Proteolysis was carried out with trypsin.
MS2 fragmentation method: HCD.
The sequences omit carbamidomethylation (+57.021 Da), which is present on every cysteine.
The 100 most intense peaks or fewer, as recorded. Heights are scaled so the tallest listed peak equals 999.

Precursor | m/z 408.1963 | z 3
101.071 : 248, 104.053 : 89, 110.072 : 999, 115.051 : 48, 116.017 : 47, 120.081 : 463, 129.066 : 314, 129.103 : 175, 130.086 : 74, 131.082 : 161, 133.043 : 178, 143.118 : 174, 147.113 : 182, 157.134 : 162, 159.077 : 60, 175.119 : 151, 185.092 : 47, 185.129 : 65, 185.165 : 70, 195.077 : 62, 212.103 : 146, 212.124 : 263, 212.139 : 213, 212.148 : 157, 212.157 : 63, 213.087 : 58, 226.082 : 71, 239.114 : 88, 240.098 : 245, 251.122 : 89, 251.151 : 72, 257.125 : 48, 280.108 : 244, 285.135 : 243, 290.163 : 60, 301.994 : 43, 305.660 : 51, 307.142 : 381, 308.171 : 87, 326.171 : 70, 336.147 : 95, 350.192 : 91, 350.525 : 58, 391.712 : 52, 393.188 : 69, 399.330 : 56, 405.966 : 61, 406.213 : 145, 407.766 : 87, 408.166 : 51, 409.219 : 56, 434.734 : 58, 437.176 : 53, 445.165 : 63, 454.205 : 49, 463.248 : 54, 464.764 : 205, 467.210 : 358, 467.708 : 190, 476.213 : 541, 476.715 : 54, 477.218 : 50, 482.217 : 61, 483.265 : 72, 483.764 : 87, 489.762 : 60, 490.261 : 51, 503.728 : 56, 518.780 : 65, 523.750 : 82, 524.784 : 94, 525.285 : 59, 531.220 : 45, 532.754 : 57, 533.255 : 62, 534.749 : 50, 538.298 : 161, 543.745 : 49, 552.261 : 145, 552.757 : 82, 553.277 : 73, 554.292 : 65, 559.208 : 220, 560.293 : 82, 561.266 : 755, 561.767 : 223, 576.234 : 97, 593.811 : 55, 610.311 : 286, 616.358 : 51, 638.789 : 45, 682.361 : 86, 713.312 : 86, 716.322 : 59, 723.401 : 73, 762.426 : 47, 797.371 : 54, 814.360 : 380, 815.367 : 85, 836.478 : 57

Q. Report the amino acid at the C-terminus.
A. The residue is lysine (K).

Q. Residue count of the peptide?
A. Peptide length = 10 residues.

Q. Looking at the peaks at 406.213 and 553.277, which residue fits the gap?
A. The separation is 147.064, consistent with phenylalanine (F) at residue mass 147.068.

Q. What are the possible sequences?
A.
1. TGIHTCFVCK, near certain

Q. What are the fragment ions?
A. 110.072 = immonium H; 120.081 = immonium F; 129.103 = y1-H2O; 130.086 = y1-NH3; 131.082 = a2; 133.043 = immonium C(cam); 147.113 = y1; 159.077 = b2; 307.142 = y2; 308.171 = internal GIH; 406.213 = y3; 409.219 = internal GIHT; 467.210 = y7-H2O^2; 467.708 = y7-H2O^2 isotope; 476.213 = y7^2; 476.715 = y7^2 isotope; 477.218 = y7^2 2nd isotope; 523.750 = y8-H2O^2; 532.754 = y8^2; 533.255 = y8^2 isotope; 552.261 = y9-H2O^2; 552.757 = y9-H2O^2 isotope; 553.277 = y4; 561.266 = y9^2; 561.767 = y9^2 isotope; 713.312 = y5; 814.360 = y6; 815.367 = y6 isotope

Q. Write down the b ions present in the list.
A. b2.

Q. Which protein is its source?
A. Histone-lysine N-methyltransferase, H3 lysine-36 specific (NSD1, Q96L73), residues 1588 to 1597.

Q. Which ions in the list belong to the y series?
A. y1, y2, y3, y4, y5, y6, y7, y8 and y9.